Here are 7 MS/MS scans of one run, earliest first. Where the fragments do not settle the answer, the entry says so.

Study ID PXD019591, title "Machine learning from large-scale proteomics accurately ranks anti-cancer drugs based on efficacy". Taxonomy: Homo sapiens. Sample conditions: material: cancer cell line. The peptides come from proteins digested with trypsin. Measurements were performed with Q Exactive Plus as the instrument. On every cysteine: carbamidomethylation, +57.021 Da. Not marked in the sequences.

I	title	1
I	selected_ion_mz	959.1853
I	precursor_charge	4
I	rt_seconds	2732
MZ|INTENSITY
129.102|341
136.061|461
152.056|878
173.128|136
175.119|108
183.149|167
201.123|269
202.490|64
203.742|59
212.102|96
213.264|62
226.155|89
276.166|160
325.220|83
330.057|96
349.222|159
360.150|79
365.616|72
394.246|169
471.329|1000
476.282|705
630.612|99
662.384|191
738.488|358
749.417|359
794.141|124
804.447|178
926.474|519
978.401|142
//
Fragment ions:
- 175.119: y1 +R
- 276.166: y2 +T
- 476.282: y4 +TV
- 662.384: y6 +SV
- 749.417: y7 +S
- 201.123: b2 +TV
- 173.128: a2
- 212.102: internal GGP
Ranked matches:
* TVLCGTCGQPADKASASGSGAQVGGPISSGS[Phospho]SASSVTVTR as its M+1 isotope (10%)
* TVLCGTCGQPADKASASGSGAQVGGPISSGSS[Phospho]ASSVTVTR as its M+1 isotope (10%)
* TVLCGTCGQPADKASASGSGAQVGGPIS[Phospho]SGSSASSVTVTR as its M+1 isotope (10%)
* TVLCGTCGQPADKASASGSGAQVGGPISS[Phospho]GSSASSVTVTR as its M+1 isotope (5%)
The site of the modification is ambiguous.

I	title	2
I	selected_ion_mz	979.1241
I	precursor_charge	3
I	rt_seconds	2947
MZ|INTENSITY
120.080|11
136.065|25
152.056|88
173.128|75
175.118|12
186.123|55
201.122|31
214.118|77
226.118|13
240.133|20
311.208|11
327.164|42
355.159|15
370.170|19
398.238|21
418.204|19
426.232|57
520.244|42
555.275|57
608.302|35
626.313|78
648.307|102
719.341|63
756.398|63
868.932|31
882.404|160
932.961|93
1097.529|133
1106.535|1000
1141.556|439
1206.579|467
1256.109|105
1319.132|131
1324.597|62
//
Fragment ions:
- 175.118: y1 +R
- 520.244: y6
- 648.307: y8 +GA
- 719.341: y9 +A
- 882.404: y10 +Y
- 868.932: y19^2+
- 932.961: y21^2+ +GA
- 1106.535: y24^2+ +PSY
- 1206.579: y26^2+ +Q[Deamidated]A
- 1256.109: y27^2+ +V
- 201.122: b2 +SL
- 1097.529: y24-H2O^2+
- 1319.132: y29-H3PO4^2+
- 240.133: b3-H2O
- 327.164: b4-H3PO4
- 426.232: b5-H3PO4
- 555.275: b6-H3PO4
- 626.313: b7-H3PO4
- 173.128: a2
Ranked matches:
* SLGS[Phospho]VQ[Deamidated]APSYGARPVSSAASVYAGAGGSGSR (90%)
Formula: C120H192N37O47P | Matched intensity: 74% | Protein match: Keratin, type I cytoskeletal 18 (KRT18, P05783) | Residues: 15-45 | Residues the ladder does not order: S1-L2, G3-S4, Q6-A7, P8-Y10, G11-A12, R13-V21, G24-A25, G26-S30

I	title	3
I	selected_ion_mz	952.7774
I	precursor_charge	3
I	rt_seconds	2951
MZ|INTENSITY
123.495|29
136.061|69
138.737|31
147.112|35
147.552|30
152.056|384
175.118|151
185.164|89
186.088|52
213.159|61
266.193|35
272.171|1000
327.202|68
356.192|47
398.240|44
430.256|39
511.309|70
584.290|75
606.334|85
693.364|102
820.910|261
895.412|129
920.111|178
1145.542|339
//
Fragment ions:
- 175.118: y1 +R
- 272.171: y2 +P
- 213.159: b2 +VI
- 327.202: b3 +N
- 398.240: b4 +A
- 606.334: b6 +AH
- 693.364: b7 +S
- 511.309: y4-H3PO4
- 584.290: y10-H3PO4^2+
- 820.910: y15-H3PO4^2+
- 185.164: a2
- 186.088: internal NA
Ranked matches:
* VINAAHSFYNGTTTLPISDEDRT[Phospho]PR as its M+1 isotope (80%)
* VINAAHSFYNGTTTLPIS[Phospho]DEDRTPR as its M+1 isotope (10%)
The site of the modification is ambiguous.
Protein match: GMP synthase [glutamine-hydrolyzing] (GMPS, P49915) | Residues: 296-320

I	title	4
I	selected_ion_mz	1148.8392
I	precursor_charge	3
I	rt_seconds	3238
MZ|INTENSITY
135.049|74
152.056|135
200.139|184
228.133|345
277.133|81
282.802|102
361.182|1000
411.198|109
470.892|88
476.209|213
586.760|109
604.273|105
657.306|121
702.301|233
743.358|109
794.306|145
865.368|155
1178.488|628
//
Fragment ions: none made
Ranked matches: unassigned

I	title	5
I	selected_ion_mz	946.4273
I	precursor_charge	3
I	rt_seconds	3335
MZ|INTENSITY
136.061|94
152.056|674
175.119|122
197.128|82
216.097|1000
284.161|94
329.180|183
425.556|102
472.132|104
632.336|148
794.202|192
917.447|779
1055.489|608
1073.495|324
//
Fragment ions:
- 175.119: y1 +R
- 632.336: y5
- 917.447: y8 +PGM
- 216.097: b2 +SQ
- 329.180: b3 +L
- 1073.495: y10-H3PO4
- 197.128: internal PV
- 284.161: internal PVS
Ranked matches:
* SQLPTLEQDGGTQNPVSS[Phospho]PGMSQELR as its M+1 isotope (45%)
* SQLPTLEQDGGTQNPVS[Phospho]SPGMSQELR as its M+1 isotope (15%)
The site of the modification is ambiguous.

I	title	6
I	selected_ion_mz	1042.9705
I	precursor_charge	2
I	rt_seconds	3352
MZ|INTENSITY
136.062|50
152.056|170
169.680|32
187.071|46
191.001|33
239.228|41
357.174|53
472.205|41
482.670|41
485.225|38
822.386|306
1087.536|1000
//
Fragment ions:
- 822.386: y8
- 187.071: b2 +DA
- 357.174: b4 +LG
- 472.205: b5 +D
- 1087.536: y11-H3PO4
Ranked matches:
* DALGDSLQVPVS[Phospho]PSSTTSSR as its M+1 isotope (50%)

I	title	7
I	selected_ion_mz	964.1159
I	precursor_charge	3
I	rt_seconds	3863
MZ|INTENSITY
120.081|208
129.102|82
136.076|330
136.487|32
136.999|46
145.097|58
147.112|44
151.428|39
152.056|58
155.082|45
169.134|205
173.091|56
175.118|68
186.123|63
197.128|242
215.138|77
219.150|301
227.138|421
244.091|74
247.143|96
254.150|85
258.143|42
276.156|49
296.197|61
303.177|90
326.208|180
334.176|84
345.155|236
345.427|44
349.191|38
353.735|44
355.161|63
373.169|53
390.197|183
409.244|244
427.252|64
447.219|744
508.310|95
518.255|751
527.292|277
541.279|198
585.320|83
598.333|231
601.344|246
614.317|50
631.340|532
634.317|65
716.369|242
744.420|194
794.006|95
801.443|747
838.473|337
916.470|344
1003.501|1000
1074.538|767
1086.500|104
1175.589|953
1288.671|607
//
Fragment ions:
- 147.112: y1 +K
- 276.156: y2 +E
- 390.197: y3 +N
- 447.219: y4 +G
- 518.255: y5 +A
- 631.340: y6 +L
- 744.420: y7 +L
- 801.443: y8 +G
- 916.470: y9 +D
- 1003.501: y10 +S
- 1074.538: y11 +A
- 1175.589: y12 +T
- 1288.671: y13 +L
- 247.143: b2 +FV
- 334.176: b3 +S
- 129.102: y1-H2O
- 258.143: y2-H2O
- 373.169: y3-NH3
- 614.317: y6-NH3
- 219.150: a2
- 145.097: internal TA-CO
- 155.082: internal TA-H2O
- 173.091: internal TA
- 197.128: internal LT-H2O
- 215.138: internal LT
- 244.091: internal NE
- 120.081: immonium F
- 136.076: immonium Y
Ranked matches:
* FVSSS[Phospho]SSGAYGGGYGGVLTASDGLLAGNEK as its M+2 isotope (20%)
* FVSSSS[Phospho]SGAYGGGYGGVLTASDGLLAGNEK as its M+2 isotope (20%)
* FVSS[Phospho]SSSGAYGGGYGGVLTASDGLLAGNEK as its M+2 isotope (20%)
* FVSSSSS[Phospho]GAYGGGYGGVLTASDGLLAGNEK as its M+2 isotope (20%)
The site of the modification is ambiguous.